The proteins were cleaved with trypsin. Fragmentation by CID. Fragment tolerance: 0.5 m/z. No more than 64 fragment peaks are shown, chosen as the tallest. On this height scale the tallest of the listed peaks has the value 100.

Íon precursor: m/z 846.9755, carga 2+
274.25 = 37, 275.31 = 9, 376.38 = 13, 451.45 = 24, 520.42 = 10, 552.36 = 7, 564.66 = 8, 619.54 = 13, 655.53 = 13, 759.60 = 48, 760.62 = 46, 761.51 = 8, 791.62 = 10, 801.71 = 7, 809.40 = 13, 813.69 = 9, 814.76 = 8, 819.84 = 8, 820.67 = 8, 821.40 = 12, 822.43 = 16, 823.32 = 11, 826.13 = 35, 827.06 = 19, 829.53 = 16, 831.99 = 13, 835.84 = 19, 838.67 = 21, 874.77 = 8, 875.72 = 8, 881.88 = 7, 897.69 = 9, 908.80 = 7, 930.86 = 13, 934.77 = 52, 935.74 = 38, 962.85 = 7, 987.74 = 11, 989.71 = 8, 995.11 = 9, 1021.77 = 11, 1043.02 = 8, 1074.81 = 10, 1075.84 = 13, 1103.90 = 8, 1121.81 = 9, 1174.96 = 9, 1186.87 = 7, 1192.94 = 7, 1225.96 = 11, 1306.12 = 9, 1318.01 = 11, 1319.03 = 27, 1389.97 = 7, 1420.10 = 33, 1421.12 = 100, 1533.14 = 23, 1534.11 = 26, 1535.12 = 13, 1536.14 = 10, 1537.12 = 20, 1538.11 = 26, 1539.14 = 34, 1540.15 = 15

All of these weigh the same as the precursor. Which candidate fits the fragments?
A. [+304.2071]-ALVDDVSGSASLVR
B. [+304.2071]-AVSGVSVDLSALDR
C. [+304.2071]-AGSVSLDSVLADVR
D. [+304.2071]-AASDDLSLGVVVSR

Pick C, [+304.2071]-AGSVSLDSVLADVR.

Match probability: 99%
Assignments: 274.25 -> y2, 376.38 -> b1, 520.42 -> b3, 619.54 -> b4, 655.53 -> y6-17, 759.60 -> y7, 791.62 -> a6, 801.71 -> b6-18, 819.84 -> b6, 874.77 -> y8, 934.77 -> b7, 935.74 -> b7 13C, 987.74 -> y9, 1021.77 -> b8, 1074.81 -> y10, 1318.01 -> y13, 1420.10 -> b12